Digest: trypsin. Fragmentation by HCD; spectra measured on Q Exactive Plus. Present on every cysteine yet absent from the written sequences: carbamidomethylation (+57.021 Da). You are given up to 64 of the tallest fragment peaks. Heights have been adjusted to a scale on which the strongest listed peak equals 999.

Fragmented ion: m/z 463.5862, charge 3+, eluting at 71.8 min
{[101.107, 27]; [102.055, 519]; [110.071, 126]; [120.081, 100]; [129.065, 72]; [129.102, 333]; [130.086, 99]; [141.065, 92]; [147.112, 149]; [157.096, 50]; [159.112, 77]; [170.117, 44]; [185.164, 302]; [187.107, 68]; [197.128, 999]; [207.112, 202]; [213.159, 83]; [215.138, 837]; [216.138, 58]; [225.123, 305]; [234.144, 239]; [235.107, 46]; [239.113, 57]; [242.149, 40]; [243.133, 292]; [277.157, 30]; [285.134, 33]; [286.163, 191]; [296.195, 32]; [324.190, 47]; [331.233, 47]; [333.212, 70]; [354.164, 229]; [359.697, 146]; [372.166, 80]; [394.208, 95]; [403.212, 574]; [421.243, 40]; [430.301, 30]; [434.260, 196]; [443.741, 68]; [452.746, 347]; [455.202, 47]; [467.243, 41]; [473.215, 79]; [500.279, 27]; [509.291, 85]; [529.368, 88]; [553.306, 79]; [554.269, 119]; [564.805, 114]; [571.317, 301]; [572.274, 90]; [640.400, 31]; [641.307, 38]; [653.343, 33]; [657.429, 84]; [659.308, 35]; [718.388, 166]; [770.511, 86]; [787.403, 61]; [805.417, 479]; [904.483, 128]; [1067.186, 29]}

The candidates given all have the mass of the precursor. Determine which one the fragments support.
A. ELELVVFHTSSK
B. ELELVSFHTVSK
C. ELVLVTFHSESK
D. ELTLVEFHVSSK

Selected: B, ELELVSFHTVSK. A count of matched b and y ions gives 8 for A, 14 for B, 3 for C and 3 for D.

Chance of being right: 99%
Ions assigned:
imm. K	101.107
a1	102.055
imm. H	110.071
imm. F	120.081
y1-H2O	129.102
y1-NH3	130.086
y1	147.112
int VS-CO	159.112
int LV-CO	185.164
int VS	187.107
int SF-CO	207.112
int LV	213.159
a2	215.138
b2-H2O	225.123
y2	234.144
int SF	235.107
int HT	239.113
b2	243.133
y5-H2O²⁺	277.157
int FH	285.134
y5²⁺	286.163
y3	333.212
b3-H2O	354.164
y6²⁺	359.697
int SFH	372.166
y7-H2O²⁺	394.208
y7²⁺	403.212
y4	434.260
y8-H2O²⁺	443.741
y8²⁺	452.746
b4-H2O	467.243
int SFHT	473.215
y9-H2O²⁺	500.279
y9²⁺	509.291
y5-H2O	553.306
y10-H2O²⁺	564.805
y5	571.317
b6-H2O	653.343
y6	718.388
y7-H2O	787.403
y7	805.417
y8	904.483
Likely co-fragmented peptide: GVLQVVAIK (2+), giving b2 157.096, y3 331.233, y4 430.301, y5 529.368, y6 657.429, y7 770.511